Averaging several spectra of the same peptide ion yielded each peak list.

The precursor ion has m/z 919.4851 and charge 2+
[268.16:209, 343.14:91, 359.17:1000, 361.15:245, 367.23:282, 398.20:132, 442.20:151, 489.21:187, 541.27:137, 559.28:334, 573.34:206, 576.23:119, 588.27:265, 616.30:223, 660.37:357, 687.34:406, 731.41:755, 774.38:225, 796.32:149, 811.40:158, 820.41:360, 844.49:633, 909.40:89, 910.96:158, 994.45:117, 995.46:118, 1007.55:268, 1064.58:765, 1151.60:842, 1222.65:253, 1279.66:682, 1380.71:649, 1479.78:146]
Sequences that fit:
#1 VVC[+57.0215]VTGASGYIASWIVR: 0.99
Monoisotopic mass: 1836.9556 Da
Backbone bonds with an ion: 12 of 16
Ions assigned: internal-C[+57.0215]VT-H2O 343.14 | b3+ 359.17 | internal-C[+57.0215]VT 361.15 | b5-H2O+ 541.27 | b5+ 559.28 | y4+ 573.34 | b6+ 616.30 | y5+ 660.37 | b7+ 687.34 | y6+ 731.41 | b8+ 774.38 | y15-H2O++ 811.40 | y15++ 820.41 | y7+ 844.49 | precursor-NH3++ 910.96 | b10+ 994.45 | b10+ isotope 995.46 | y8+ 1007.55 | y9+ 1064.58 | y10+ 1151.60 | y11+ 1222.65 | y12+ 1279.66 | y13+ 1380.71 | y14+ 1479.78

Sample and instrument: The biological source of the sample is Zea mays. The fragmentation method was CID.